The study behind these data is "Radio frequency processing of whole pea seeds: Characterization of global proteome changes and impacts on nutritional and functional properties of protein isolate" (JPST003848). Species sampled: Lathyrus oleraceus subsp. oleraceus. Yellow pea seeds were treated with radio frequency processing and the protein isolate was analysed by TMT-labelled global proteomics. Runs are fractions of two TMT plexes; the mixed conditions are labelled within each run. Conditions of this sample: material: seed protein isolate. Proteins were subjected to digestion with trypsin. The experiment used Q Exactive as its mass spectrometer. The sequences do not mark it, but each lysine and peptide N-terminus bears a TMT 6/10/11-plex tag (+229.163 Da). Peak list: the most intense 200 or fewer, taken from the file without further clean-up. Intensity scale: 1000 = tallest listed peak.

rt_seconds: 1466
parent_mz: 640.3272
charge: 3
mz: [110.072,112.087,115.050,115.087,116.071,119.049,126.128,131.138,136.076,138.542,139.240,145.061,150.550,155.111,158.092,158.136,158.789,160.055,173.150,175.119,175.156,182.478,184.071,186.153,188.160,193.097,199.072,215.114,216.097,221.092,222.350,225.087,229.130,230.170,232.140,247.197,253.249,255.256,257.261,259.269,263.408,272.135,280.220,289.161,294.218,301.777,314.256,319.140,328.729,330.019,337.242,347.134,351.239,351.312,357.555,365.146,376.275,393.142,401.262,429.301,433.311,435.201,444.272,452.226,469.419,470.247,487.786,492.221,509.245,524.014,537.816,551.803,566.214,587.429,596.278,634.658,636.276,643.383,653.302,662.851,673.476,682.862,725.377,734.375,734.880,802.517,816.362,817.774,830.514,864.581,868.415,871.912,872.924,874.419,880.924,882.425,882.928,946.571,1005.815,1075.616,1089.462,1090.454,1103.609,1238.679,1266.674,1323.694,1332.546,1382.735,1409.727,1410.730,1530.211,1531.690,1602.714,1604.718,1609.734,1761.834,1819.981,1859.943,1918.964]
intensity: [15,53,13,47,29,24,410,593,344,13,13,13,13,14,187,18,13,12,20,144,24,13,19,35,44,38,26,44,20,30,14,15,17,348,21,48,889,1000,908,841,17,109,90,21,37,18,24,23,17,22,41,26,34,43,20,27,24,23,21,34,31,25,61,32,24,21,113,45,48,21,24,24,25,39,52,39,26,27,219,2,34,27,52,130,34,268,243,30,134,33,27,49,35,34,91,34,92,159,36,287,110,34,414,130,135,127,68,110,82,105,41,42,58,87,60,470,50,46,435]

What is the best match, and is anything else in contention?
  KNEGSEYGSGYGGR 99%

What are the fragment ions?
- reporter, 131.138
- parent+, 1918.964
- b6+, 1103.609
- reporter, 126.128
- cleaved tag, 230.170
- Y immonium, 136.076
- a6+, 1075.616
- a3+, 802.517
- y8+, 816.362
- y7+, 653.302
- y1-NH3+, 158.092
- y1+, 175.119
- b7+, 1266.674
- b3+, 830.514
- a7+, 1238.679
- b10++, 734.375
- b8+, 1323.694
- b5++, 487.786
- y11+, 1089.462
- a9+, 1382.735
- y3-NH3+, 272.135
- b9+, 1410.730
- y13+, 1332.546
- b4++, 444.272
- R-NH3 immonium, 112.087
- y6+, 596.278
- b10-H2O++, 725.377
- y5+, 509.245
- y5-NH3+, 492.221
- y2-NH3+, 215.114
- parent-NH3+++, 634.658
- b1+, 587.429
- b1++, 294.218
- b2++, 351.239
- b10++ iso1, 734.880
- a2+, 673.476
- y4+, 452.226
- int. YGSG, 365.146
- y7-NH3+, 636.276
- y4-NH3+, 435.201
- y3+, 289.161
- y2+, 232.140

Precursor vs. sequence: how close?
Error in ppm: +0.6 (calculated m/z 640.3268).

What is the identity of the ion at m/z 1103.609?
Peak m/z 1103.609 -> b6+: the first 6 residues (KNEGSE), charge 1+.